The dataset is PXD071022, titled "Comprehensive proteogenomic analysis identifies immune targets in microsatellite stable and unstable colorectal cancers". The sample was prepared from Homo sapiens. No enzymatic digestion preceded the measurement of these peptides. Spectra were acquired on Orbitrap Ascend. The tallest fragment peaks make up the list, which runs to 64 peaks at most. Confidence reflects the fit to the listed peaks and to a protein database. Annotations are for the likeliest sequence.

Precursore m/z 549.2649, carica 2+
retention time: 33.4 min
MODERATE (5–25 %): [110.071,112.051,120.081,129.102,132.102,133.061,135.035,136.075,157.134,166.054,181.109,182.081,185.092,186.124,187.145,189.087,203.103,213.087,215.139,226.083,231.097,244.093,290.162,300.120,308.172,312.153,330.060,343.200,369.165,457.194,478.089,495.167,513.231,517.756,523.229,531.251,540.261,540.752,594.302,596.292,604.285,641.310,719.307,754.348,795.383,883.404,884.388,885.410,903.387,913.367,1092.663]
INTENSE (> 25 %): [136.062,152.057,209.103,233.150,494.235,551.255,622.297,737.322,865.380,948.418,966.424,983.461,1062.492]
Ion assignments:
132.102,y(1) +L
233.150,y(2) +T
209.103,b(2) +HA
308.172,b(3) +V
494.235,b(5) +GE
551.255,b(6) +G
622.297,b(7) +A
737.322,b(8) +D
369.165,b(8)²⁺
865.380,b(9) +Q
966.424,b(10) +T
215.139,y(2)-H2O
343.200,y(3)-H2O
290.162,b(3)-H2O
719.307,b(8)-H2O
948.418,b(10)-H2O
181.109,a(2)
594.302,a(7)
540.261,prec-H2O²⁺
540.752,prec-NH3²⁺
244.093,int. DQ
110.071,imm H
Sequences that fit:
* HAVGEGADQTL (0.99)
PTMs: none; Formula: C45H72N14O18; Calculated monoisotopic mass: 1096.5149 Da; Precursor error: +0.3 ppm; Backbone bonds with an ion: 8 of 10; Measured neutral mass: 1096.515 Da; Residues the ladder does not order: H1-A2, G4-E5